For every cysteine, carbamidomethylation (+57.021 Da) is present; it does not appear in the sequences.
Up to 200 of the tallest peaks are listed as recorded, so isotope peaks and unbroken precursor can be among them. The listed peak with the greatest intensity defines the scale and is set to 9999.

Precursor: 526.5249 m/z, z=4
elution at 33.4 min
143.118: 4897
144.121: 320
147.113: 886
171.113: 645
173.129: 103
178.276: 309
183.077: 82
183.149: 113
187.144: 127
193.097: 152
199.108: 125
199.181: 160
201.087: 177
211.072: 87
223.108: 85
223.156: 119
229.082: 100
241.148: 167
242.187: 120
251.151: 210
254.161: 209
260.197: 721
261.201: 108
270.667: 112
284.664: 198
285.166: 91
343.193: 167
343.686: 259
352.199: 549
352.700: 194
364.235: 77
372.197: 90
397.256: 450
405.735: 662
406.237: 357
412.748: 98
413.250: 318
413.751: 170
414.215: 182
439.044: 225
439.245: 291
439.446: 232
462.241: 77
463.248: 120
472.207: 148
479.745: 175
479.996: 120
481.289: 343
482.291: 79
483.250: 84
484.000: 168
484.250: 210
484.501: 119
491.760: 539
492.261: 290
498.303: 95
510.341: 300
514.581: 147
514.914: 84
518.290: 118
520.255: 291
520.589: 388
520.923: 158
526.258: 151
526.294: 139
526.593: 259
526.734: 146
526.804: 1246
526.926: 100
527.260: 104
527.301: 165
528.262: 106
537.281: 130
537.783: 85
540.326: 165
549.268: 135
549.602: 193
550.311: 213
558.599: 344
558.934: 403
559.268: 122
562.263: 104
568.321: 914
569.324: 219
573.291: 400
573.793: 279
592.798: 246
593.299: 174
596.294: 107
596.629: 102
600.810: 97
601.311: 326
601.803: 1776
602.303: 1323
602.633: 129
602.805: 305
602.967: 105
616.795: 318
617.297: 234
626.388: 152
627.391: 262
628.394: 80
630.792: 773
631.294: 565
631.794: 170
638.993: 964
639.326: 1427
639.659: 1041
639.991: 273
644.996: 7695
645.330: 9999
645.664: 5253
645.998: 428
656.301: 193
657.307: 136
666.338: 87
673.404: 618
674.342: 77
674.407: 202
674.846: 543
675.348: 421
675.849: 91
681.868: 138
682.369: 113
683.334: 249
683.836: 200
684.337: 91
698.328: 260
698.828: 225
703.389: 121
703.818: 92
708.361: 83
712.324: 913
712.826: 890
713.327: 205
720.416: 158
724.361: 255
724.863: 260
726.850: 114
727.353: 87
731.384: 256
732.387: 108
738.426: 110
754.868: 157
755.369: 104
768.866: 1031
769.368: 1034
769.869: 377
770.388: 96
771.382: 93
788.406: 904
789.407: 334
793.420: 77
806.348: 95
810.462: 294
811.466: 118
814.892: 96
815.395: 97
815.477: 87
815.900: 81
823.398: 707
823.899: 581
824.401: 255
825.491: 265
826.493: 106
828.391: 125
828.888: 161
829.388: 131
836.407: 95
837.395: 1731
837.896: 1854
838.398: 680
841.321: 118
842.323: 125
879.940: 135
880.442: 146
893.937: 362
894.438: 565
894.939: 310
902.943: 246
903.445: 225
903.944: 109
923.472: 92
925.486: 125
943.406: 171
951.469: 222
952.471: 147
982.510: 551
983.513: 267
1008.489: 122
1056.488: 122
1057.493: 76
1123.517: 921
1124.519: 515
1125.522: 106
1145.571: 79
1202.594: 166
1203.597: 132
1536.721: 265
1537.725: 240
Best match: GIPRINSYGYGDHYIHIK
Confidence: very high, 99%
Modifications: none | Molecular formula: C97H143N27O26 | Monoisotopic mass: 2102.0698 Da | Share of listed intensity explained: 53% | Neutral mass: 2102.070 Da
Identified fragments:
  645.330 y16^3 iso1
  644.996 y16^3
  645.664 y16^3 iso2
  143.118 a2
  601.803 y10^2
  602.303 y10^2 iso1
  568.321 int(PRINS)
  147.113 y1
  260.197 y2
  405.735 y6^2
  171.113 b2
  673.404 y5
  982.510 y8
  491.760 y8^2
  397.256 y3
  645.998 y16^3 iso3
  573.291 y9^2
  406.237 y6^2 iso1
  481.289 int(PRIN)
  144.121 a2 iso1
  602.805 y10^2 iso2
  510.341 y4
  810.462 y6
  492.261 y8^2 iso1
  573.793 y9^2 iso1
  983.513 y8 iso1
  731.384 int(PRINSY)
  683.334 y11^2
  592.798 y10-H2O^2
  569.324 int(PRINS) iso1
  484.250 y16^4 iso1
  674.407 y5 iso1
  683.836 y11^2 iso1
  414.215 int(HYI)
  593.299 y10-H2O^2 iso1
  484.000 y16^4
  1202.594 y10
  527.301 int(YIHI)
  720.416 b7-H2O
  1203.597 y10 iso1
  925.486 y7
  463.248 y7^2
  242.187 y2-H2O
  484.501 y16^4 iso2
  811.466 y6 iso1
  726.850 y12^2
  738.426 b7
  732.387 int(PRINSY) iso1
  261.201 y2 iso1
  684.337 y11^2 iso2
  727.353 y12^2 iso1
  483.250 y8-NH3^2
  1145.571 y9
  482.291 int(PRIN) iso1
  364.235 int(IHI)

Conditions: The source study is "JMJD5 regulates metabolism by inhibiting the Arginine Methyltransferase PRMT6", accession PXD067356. The study's record names Homo sapiens and Mus musculus. The study asks how the dioxygenase JMJD5 acts on its targets and identifies arginine hydroxylation of ISY1, which then inhibits PRMT6. These runs analyse ISY1 in the presence of wild-type or catalytically dead JMJD5, in triplicate, presumably to detect the JMJD5-dependent hydroxylation. Sample conditions: genotype: JMJD5 catalytically dead mutant. Proteolysis: trypsin. Precursors were fragmented using HCD; instrument: Orbitrap Fusion Lumos.